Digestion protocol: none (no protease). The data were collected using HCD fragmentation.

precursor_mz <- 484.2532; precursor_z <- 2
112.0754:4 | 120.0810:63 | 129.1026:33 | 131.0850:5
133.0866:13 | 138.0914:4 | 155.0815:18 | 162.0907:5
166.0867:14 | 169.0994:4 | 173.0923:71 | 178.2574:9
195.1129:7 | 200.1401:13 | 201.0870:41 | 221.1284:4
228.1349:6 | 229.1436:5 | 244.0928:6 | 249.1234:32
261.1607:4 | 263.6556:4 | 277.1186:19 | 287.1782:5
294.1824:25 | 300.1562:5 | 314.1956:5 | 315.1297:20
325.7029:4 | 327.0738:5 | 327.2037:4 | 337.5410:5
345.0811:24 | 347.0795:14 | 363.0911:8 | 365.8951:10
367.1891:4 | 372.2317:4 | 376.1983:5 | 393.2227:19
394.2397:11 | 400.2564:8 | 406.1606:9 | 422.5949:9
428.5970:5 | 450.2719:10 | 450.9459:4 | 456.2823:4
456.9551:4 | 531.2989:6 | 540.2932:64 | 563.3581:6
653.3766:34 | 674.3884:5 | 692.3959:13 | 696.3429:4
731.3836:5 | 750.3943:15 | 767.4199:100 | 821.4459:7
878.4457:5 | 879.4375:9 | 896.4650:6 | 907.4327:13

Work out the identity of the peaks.
166.0867: y1
393.2227: y3
540.2932: y4
653.3766: y5
767.4199: y6
896.4650: y7
201.0870: b2
315.1297: b3
731.3836: b6
376.1983: y3-NH3
750.3943: y6-NH3
878.4457: y7-H2O
879.4375: y7-NH3
173.0923: a2
200.1401: int NL-CO
228.1349: int NL
244.0928: int EN
261.1607: int LF
120.0810: immonium F

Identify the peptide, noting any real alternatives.
AENLFRAF
How sure: 99%

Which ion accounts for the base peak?
m/z 767.4199 = y6; the last 6 residues (NLFRAF), charge 1+.

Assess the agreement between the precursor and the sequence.
A theoretical m/z of 484.2534 puts the error at -0.5 ppm.